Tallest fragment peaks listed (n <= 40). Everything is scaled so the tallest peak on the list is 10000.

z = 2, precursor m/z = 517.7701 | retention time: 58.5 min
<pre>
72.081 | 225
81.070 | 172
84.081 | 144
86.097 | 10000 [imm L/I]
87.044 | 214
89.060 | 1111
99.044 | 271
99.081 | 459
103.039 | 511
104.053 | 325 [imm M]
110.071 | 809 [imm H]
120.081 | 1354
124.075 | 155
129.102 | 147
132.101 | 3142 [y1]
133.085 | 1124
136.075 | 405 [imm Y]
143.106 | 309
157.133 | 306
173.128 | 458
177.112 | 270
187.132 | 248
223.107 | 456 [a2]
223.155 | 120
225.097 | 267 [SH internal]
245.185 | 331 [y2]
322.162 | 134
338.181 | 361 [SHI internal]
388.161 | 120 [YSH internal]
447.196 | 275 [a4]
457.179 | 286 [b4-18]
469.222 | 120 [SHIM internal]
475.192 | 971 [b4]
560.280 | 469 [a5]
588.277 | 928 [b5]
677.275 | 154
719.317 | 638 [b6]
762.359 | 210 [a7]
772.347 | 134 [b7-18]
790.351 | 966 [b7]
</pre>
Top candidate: SYSHIMALI
ID confidence: very high, 99%
Modified residues: none
Formula: C47H75N11O13S
Theoretical neutral mass: 1033.5267 Da
Precursor error: -1.0 ppm
Share of listed intensity explained: 73%
Measured neutral mass: 1033.526 Da

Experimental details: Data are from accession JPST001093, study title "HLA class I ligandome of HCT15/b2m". Taxonomy: Homo sapiens. The peptides under study were measured in the absence of a protease digestion step. Instrument: Q Exactive.